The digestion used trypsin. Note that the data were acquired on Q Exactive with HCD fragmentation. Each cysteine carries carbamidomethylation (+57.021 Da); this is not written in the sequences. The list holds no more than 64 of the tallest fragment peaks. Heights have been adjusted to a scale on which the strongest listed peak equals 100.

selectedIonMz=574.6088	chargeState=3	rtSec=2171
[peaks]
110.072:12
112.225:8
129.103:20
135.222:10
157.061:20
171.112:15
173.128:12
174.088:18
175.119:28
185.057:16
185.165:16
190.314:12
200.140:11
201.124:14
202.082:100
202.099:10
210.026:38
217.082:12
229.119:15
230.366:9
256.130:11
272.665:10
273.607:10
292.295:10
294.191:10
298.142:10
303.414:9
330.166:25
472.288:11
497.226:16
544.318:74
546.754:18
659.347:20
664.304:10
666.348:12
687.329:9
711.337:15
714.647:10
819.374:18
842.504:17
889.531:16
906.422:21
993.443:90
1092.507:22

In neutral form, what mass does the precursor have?
The neutral mass is 1720.805 Da, from (m/z − 1.00728) × 3.

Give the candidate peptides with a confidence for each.
1) SNVTDLVSSCDPSGKR (confidence 0.99)

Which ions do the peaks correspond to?
173.128: internal VT-28
174.088: a2
175.119: y1
185.057: b2-17
201.124: internal VT
202.082: b2
217.082: internal TD
229.119: internal DL
272.665: y5(2+)
330.166: internal TDL
497.226: y9(2+)
544.318: y5
546.754: y10(2+)
659.347: y6
711.337: y13(2+)
819.374: y7
993.443: y9
1092.507: y10